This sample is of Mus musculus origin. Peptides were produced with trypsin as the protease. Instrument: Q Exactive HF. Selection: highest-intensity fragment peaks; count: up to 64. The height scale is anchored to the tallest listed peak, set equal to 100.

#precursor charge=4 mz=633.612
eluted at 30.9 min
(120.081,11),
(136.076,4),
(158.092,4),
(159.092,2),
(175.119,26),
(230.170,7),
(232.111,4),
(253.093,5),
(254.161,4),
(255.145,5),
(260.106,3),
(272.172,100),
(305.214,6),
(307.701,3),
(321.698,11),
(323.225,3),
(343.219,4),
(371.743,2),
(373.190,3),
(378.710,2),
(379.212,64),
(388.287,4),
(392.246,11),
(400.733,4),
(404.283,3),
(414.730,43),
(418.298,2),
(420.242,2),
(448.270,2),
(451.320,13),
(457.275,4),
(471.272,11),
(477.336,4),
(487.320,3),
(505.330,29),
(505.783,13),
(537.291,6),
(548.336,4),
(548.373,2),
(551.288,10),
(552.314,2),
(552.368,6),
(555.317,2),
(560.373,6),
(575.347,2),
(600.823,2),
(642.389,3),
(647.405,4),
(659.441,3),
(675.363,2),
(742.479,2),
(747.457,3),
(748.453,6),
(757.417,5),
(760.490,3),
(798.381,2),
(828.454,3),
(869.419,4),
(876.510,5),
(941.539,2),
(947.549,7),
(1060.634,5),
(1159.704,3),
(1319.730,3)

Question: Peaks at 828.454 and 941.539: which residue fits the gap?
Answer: Delta = 113.085; match: leucine or isoleucine (L/I) (residue mass 113.084).

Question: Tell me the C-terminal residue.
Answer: R, that is, arginine.

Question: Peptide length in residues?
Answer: The peptide is 17 residues long.

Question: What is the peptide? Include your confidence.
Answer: (tmtpro)-SLHDALC(cam)VLAQTVK(tmtpro)DPR
Confidence in the match: confident

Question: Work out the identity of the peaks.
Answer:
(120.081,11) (unknown),
(136.076,4) (unknown),
(158.092,4) (y1-NH3),
(159.092,2) (unknown),
(175.119,26) (y1),
(230.170,7) (unknown),
(232.111,4) (int. C(cam)V-CO),
(253.093,5) (int. HD),
(254.161,4) (y2-H2O),
(255.145,5) (y2-NH3),
(260.106,3) (int. C(cam)V),
(272.172,100) (y2),
(305.214,6) (whole tag),
(307.701,3) (unknown),
(321.698,11) (b3^2+),
(323.225,3) (unknown),
(343.219,4) (unknown),
(371.743,2) (unknown),
(373.190,3) (int. LC(cam)V),
(378.710,2) (unknown),
(379.212,64) (b4^2+),
(388.287,4) (unknown),
(392.246,11) (b1),
(400.733,4) (unknown),
(404.283,3) (unknown),
(414.730,43) (b5^2+),
(418.298,2) (unknown),
(420.242,2) (unknown),
(448.270,2) (unknown),
(451.320,13) (unknown),
(457.275,4) (unknown),
(471.272,11) (b6^2+),
(477.336,4) (a2),
(487.320,3) (b2-H2O),
(505.330,29) (b2),
(505.783,13) (unknown),
(537.291,6) (unknown),
(548.336,4) (int. K(tmtpro)D),
(548.373,2) (unknown),
(551.288,10) (b7^2+),
(552.314,2) (unknown),
(552.368,6) (unknown),
(555.317,2) (unknown),
(560.373,6) (unknown),
(575.347,2) (unknown),
(600.823,2) (b8^2+),
(642.389,3) (b3),
(647.405,4) (int. VK(tmtpro)D),
(659.441,3) (unknown),
(675.363,2) (unknown),
(742.479,2) (unknown),
(747.457,3) (unknown),
(748.453,6) (int. TVK(tmtpro)D),
(757.417,5) (b4),
(760.490,3) (unknown),
(798.381,2) (unknown),
(828.454,3) (b5),
(869.419,4) (unknown),
(876.510,5) (unknown),
(941.539,2) (b6),
(947.549,7) (unknown),
(1060.634,5) (unknown),
(1159.704,3) (unknown),
(1319.730,3) (unknown)

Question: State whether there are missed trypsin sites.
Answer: 1: after K14.

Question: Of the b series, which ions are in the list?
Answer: b1, b2, b3, b4, b5, b6, b7 and b8.

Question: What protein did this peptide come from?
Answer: T-complex protein 1 subunit beta (Cct2, P80314), residues 389 to 405.

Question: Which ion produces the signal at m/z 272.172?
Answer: Peak at m/z 272.172, assigned y2: the last 2 residues (PR), charge 1+.